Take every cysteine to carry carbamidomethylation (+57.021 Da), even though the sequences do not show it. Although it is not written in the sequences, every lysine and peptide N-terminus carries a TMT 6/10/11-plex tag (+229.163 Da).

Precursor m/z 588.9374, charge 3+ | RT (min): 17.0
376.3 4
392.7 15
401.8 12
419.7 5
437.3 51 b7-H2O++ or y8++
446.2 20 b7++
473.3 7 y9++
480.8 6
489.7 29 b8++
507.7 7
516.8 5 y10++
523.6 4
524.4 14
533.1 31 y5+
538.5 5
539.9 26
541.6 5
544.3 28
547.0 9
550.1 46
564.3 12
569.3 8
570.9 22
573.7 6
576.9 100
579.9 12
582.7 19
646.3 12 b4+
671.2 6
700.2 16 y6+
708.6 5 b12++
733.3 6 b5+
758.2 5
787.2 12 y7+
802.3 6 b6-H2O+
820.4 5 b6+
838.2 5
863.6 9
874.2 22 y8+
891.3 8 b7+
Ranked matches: {"VSMVSSASSS[+79.9663]PSSSR": "35%", "VSMVSSASSSPS[+79.9663]SSR": "25%", "VSMVSSASSSPSSS[+79.9663]R": "15%", "VSMVSSASSSPSS[+79.9663]SR": "15%"}
Source protein: DNA-binding protein SATB2 (SATB2, Q9UPW6) | Organism: Homo sapiens | Measured neutral mass: 1763.790 Da

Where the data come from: Sample organism: Homo sapiens. The sample: strain: HEK293T; material: cells; extract: phosphopeptide enrichment (Fe-NTA); fraction: 6. Proteins were digested with trypsin. The measurements used Orbitrap Fusion Lumos as the mass spectrometer and CID for fragmentation. Fragment tolerance: 0.5 m/z.